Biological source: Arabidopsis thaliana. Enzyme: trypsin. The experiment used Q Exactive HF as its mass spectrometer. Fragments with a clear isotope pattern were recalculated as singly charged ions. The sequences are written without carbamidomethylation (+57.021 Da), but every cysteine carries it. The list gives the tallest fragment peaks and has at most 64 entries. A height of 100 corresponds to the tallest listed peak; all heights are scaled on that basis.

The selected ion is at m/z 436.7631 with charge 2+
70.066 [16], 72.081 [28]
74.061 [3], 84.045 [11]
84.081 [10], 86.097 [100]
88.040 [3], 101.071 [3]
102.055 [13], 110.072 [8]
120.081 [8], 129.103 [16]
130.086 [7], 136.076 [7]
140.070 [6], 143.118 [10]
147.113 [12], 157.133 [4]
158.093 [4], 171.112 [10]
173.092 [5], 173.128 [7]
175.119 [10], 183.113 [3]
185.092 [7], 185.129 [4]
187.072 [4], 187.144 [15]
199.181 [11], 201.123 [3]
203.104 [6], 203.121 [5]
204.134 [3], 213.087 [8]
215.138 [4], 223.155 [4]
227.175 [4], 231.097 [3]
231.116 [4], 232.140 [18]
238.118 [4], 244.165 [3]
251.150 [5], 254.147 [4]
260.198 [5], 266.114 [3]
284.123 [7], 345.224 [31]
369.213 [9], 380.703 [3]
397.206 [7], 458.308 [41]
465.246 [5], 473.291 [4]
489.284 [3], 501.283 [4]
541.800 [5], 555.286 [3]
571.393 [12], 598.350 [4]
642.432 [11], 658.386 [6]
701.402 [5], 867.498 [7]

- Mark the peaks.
  imm(L/I) 86.097
y4 458.308
y3 345.224
y2 232.140
a1 102.055
y5 571.393
internal-LL-CO 199.181
y6 642.432
imm(E-H2O) 84.045
internal-LG-CO 143.118
y1 175.119
internal-LG 171.112
b2-H2O 213.087
b4-H2O 397.206
b3-H2O 284.123
a2 203.104
internal-TA 173.092
internal-AL-CO 157.133
y1-NH3 158.093
internal-LL 227.175
internal-AL 185.129
b2 231.097
imm(T) 74.061

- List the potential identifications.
  ETALLLGR
Match confidence: confident